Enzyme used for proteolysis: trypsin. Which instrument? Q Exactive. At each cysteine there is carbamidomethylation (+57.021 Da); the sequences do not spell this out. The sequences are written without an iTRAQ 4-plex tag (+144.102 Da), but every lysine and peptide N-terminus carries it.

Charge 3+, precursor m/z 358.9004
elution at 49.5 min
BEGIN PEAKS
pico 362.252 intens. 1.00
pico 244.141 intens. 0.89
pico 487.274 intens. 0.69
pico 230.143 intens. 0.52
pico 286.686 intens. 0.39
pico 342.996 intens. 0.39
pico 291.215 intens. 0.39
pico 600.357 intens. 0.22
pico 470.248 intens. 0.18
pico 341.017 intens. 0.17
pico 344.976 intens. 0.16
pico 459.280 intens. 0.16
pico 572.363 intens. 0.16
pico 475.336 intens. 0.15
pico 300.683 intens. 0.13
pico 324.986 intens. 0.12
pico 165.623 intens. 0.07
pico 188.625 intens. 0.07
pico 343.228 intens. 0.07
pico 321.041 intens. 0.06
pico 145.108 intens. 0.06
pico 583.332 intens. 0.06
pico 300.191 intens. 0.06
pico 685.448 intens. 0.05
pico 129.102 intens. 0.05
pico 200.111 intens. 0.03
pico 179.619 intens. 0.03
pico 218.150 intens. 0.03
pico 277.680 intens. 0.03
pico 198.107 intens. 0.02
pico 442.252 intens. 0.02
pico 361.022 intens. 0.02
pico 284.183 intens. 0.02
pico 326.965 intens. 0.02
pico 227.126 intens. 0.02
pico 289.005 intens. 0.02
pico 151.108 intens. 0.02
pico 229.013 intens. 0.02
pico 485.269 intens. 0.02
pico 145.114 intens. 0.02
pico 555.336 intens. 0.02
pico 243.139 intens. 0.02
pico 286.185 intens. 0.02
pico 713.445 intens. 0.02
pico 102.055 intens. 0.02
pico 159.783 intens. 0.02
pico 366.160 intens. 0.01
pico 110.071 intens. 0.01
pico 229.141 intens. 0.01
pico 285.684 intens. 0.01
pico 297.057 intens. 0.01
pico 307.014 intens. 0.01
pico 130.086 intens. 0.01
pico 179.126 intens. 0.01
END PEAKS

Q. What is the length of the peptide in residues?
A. 7 residues long.

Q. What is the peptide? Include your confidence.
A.
#1 RGEIIAK (0.95)

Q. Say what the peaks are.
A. y2+ = 362.252 | b3++ = 244.141 | b3+ = 487.274 | y1+ = 291.215 | b4+ = 600.357 | b3-NH3+ = 470.248 | a3+ = 459.280 | a4+ = 572.363 | y3+ = 475.336 | b4++ = 300.683 | cleaved tag = 145.108 | b4-NH3+ = 583.332 | a5+ = 685.448 | b2++ = 179.619 | b1++ = 151.108 | b5+ = 713.445 | imm(E) = 102.055

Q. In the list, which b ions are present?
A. b1, b2, b3, b4 and b5.

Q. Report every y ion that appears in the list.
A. y1, y2 and y3.